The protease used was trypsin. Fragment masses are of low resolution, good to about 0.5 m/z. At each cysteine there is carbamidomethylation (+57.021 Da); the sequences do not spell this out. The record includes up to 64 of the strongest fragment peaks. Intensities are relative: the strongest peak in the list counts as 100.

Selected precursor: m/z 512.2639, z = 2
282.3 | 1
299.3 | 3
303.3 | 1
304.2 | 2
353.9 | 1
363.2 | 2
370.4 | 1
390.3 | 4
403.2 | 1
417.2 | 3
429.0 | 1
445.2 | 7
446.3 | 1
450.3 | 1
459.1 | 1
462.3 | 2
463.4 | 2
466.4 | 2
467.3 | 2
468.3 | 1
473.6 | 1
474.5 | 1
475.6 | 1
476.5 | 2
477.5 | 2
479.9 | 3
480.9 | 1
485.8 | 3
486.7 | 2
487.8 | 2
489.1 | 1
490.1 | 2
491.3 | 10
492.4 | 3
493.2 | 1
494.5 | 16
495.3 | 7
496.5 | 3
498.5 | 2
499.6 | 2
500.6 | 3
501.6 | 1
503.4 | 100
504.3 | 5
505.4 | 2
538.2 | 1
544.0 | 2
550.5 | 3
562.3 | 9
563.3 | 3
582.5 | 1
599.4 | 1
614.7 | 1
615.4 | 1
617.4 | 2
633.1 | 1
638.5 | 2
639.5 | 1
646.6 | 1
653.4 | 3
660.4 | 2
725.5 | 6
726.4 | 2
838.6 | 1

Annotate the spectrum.
y3 +SQR = 390.3, y4 +T = 491.3, y5 +A = 562.3, y6 +Y = 725.5, b3 +QGL = 299.3, b4-NH3 = 445.2, b6-NH3 = 617.4, precursor-H2O 2+ = 503.4, b4-NH3 13C = 446.3, y4 13C = 492.4, y5 13C = 563.3, y6 13C = 726.4

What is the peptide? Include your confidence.
QGLYATSQR
Probability correct: 99%

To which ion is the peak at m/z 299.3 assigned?
The peak at m/z 299.3 belongs to b3, i.e. the first 3 residues (QGL), charge 1+.

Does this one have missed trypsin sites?
No, none.

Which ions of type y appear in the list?
y3, y4, y5 and y6.

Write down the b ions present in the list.
b3.